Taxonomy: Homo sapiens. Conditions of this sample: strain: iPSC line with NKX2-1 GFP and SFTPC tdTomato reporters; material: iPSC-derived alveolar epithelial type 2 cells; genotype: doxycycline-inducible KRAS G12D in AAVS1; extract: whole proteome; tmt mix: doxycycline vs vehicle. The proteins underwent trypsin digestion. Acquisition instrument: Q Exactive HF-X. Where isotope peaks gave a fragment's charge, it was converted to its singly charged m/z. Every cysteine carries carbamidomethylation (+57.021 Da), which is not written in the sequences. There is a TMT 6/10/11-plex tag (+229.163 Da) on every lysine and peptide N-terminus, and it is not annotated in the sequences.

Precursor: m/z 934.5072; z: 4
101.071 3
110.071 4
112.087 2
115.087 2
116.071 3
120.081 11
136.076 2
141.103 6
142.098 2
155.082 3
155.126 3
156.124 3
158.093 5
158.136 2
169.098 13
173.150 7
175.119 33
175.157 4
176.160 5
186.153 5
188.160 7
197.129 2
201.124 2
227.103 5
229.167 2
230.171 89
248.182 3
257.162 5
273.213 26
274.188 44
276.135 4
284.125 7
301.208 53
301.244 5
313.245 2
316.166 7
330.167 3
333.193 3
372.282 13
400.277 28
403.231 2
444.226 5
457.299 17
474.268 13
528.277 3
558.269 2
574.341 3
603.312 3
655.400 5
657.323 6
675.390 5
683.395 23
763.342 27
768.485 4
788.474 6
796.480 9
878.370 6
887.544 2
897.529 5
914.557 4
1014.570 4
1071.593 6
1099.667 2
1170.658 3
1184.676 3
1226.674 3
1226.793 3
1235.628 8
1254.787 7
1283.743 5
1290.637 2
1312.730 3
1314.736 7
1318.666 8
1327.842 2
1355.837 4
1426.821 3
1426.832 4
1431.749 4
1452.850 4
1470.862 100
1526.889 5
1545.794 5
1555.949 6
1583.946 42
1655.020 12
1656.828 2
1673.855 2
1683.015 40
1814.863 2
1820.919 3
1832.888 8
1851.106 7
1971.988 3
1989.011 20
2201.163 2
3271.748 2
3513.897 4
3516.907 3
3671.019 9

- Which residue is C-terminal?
  Arginine (R)

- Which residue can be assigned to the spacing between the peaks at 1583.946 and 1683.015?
  Gap of 99.069 observed, consistent with residue mass 99.068 for valine (V).

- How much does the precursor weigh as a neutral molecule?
  Applying (m/z − 1.00728) × 4 yields 3734.000 Da.

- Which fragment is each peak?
  101.071 Imm-Q, 112.087 Imm-R-NH3, 120.081 Imm-F, 141.103 int(PA-CO), 155.082 int(GP), 158.093 y1-NH3, 169.098 int(PA), 175.119 y1, 197.129 int(VP), 227.103 int(PE), 230.171 tag ion, 257.162 y2-NH3, 273.213 a1, 274.188 y2, 276.135 int(FQ), 284.125 int(GPE), 301.208 b1, 316.166 int(PAF), 330.167 int(TDL), 372.282 a2, 400.277 b2, 403.231 y3, 444.226 int(PAFQ), 457.299 b3, 474.268 y4, 558.269 int(PAFQN), 574.341 int(KTD), 603.312 y5, 655.400 a5, 675.390 int(TKTD), 683.395 b5, 763.342 y6, 768.485 a6, 796.480 b6, 878.370 y7, 897.529 b7, 1226.793 a8, 1235.628 y8, 1254.787 b8, 1318.666 y9-CH4SO, 1327.842 a9, 1355.837 b9, 1431.749 y10-CH4SO, 1452.850 b10-H2O, 1470.862 b10, 1545.794 y11-CH4SO, 1555.949 a11, 1583.946 b11, 1655.020 a12, 1673.855 y12-CH4SO, 1683.015 b12, 1820.919 y13-CH4SO, 1851.106 b14, 1989.011 y15-CH4SO, 2201.163 y17-CH4SO, 3271.748 y25-CH4SO

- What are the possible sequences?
  AVGPEITKTDLVPAFQNLM[Oxidation]KDCEAEVR, 0.99

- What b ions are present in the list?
  b1, b2, b3, b5, b6, b7, b8, b9, b10, b11, b12 and b14.

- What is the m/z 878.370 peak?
  The peak at m/z 878.370 comes from y7, that is, the last 7 residues (DCEAEVR), charge 1+.